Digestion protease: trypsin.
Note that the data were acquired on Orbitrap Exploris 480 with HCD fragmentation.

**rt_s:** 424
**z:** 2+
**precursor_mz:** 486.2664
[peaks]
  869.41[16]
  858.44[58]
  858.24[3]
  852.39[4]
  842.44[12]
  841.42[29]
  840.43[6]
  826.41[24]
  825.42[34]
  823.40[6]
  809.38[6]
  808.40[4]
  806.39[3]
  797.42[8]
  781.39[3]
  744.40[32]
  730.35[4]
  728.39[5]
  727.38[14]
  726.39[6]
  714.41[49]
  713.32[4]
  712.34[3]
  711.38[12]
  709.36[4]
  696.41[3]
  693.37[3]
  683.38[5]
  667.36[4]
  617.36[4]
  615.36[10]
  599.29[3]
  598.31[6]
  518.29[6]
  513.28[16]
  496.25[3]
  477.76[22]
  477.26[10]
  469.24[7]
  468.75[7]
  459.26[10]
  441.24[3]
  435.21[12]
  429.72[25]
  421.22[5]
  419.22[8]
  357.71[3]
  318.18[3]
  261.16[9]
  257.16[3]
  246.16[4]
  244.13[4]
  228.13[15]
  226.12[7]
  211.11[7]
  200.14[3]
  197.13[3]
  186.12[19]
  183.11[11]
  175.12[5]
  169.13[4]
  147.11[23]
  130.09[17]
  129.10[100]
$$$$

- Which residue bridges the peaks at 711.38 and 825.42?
  The match is asparagine (N): gap 114.04, residue mass 114.04.

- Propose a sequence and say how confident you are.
  LNERPTNK - secure, 99%

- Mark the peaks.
  129.10 y1-H2O, 130.09 y1-NH3, 147.11 y1, 200.14 a2, 211.11 b2-NH3, 228.13 b2, 244.13 y2-NH3, 261.16 y2, 421.22 y7-NH3++, 429.72 y7++, 441.24 y4-H2O, 459.26 y4, 477.26 precursor-H2O++, 477.76 precursor-NH3++, 496.25 b4-NH3, 513.28 b4, 615.36 y5, 683.38 a6, 693.37 b6-H2O, 711.38 b6, 726.39 y6-H2O, 727.38 y6-NH3, 744.40 y6, 808.40 b7-NH3, 825.42 b7, 840.43 y7-H2O, 841.42 y7-NH3, 858.44 y7
Probably co-isolated: AGKPVVTGNK (2+), giving 257.16 b3, 318.18 y3, 419.22 y4, 518.29 y5, 617.36 y6, 714.41 y7